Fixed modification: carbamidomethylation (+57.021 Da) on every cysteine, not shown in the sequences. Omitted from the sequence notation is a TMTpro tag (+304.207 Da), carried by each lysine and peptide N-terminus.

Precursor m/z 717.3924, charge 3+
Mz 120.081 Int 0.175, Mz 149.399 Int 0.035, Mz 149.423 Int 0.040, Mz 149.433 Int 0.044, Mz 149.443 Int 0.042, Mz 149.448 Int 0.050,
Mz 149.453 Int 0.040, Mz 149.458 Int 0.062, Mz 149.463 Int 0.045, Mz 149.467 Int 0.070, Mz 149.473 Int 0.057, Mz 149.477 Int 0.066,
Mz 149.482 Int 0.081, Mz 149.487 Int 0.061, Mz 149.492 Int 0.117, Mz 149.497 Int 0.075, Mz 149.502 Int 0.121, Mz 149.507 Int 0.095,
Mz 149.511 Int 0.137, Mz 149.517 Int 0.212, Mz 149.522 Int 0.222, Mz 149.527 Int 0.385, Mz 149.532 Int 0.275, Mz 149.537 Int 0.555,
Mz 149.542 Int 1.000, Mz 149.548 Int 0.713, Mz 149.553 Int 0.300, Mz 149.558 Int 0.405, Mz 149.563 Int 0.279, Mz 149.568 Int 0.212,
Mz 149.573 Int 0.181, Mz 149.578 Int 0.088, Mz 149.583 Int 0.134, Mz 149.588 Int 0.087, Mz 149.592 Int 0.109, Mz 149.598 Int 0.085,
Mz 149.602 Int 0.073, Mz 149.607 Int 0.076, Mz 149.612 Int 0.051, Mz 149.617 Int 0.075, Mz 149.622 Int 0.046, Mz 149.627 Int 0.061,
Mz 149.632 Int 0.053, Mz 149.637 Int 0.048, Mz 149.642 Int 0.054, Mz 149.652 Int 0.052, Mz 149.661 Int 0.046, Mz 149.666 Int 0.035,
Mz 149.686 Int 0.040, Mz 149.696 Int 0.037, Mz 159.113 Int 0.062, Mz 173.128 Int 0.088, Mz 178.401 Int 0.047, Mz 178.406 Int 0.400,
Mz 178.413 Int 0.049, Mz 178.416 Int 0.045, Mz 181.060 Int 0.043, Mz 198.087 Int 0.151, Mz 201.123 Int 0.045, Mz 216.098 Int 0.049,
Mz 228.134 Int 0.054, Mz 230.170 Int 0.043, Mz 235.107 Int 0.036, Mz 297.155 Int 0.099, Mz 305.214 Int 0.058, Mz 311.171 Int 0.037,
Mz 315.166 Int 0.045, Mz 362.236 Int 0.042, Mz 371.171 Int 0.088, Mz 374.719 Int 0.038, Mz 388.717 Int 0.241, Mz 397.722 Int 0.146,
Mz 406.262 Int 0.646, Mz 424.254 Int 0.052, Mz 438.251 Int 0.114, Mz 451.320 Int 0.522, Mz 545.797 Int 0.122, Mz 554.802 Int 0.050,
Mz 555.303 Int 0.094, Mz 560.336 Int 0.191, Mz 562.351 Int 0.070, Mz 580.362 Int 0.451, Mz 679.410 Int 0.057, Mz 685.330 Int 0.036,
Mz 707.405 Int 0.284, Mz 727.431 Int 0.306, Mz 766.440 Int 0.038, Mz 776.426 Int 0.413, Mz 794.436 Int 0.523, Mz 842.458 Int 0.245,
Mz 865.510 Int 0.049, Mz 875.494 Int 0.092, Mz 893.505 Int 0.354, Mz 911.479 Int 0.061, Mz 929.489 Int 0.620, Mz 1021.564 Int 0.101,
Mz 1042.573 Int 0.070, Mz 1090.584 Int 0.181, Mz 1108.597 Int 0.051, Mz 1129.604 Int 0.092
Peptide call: TPGFSVQSISDFEK [99%]
Theoretical neutral mass: 2149.1552 Da
Error: +0.1 ppm
Share of listed intensity explained: 38%
Bonds covered: 12 of 13
Protein match: Protein AATF (AATF, Q9NY61)
Protein positions: 146-159
Order not shown by the fragments: P2-G3
Fragment annotation: b1 = 406.26; y5 = 929.49; b5 = 794.44; y1 = 451.32; y2 = 580.36; b5-H2O = 776.43; b6 = 893.51; y3 = 727.43; b4 = 707.41; y4 = 842.46; b3 = 560.34; b8-H2O = 1090.58; F immonium = 120.08; b7 = 1021.56; internal-SVQ-H2O = 297.16; y7 = 1129.60; b6-H2O = 875.49; y2-H2O = 562.35; y6 = 1042.57; y5-H2O = 911.48; intact tag = 305.21; a4 = 679.41; b8 = 1108.60; a6 = 865.51; internal-SVQ = 315.17; a5 = 766.44

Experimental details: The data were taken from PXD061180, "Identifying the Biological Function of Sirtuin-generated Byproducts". The material is from Homo sapiens. Experimental condition: strain: HCT116; material: cell lysate; extract: soluble fraction after 48-58 °C heat gradient; multiplexed treatments: water control, O-acetyl-ADP-ribose, ADP-ribose, nicotinamide, NAD, AMP (1 mM each). The protease used was trypsin. The instrument was Orbitrap Fusion Lumos, and the fragmentation method was HCD.